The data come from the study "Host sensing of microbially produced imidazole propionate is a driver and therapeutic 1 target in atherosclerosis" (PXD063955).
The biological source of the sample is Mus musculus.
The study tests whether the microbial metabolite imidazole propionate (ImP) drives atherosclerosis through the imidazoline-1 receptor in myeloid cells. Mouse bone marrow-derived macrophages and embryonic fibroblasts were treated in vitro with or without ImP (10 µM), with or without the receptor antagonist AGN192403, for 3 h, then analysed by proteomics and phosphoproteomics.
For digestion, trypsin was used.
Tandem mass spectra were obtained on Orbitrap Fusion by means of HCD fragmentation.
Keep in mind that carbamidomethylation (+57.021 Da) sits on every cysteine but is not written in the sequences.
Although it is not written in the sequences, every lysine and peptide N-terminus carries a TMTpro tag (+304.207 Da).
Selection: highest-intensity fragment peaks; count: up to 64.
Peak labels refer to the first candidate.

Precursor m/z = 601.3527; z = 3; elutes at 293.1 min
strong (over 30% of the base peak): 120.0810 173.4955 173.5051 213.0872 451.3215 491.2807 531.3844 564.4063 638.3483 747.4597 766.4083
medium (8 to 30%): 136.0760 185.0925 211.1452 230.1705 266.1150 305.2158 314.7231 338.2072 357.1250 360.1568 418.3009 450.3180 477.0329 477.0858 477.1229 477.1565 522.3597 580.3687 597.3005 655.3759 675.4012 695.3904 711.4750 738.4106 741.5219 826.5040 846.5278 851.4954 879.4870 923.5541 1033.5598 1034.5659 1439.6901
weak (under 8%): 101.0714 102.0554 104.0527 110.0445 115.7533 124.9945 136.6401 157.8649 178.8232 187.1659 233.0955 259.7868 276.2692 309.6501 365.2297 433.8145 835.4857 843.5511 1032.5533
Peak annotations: 101.0714 immonium Q | 102.0554 immonium E | 120.0810 immonium F | 305.2158 tag ion | 360.1568 int(PDF) | 451.3215 y1 | 491.2807 b2 | 564.4063 y2 | 638.3483 b3 | 711.4750 y3 | 738.4106 a4 | 766.4083 b4 | 826.5040 y4 | 851.4954 a5 | 879.4870 b5 | 923.5541 y5
Possible identities: {"GEFQLPDFLK": "99%"}
Molecular formula: C73[13C]14H134N14[15N]4O22; Theoretical neutral mass: 1801.0271 Da; Share of listed intensity explained: 42%; Bond coverage: 8 of 9; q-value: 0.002; Source protein: Protein-tyrosine sulfotransferase 1 (Tpst1, O70281); Precursor neutral mass: 1801.036 Da; Order not fixed by the main ion series: G1-E2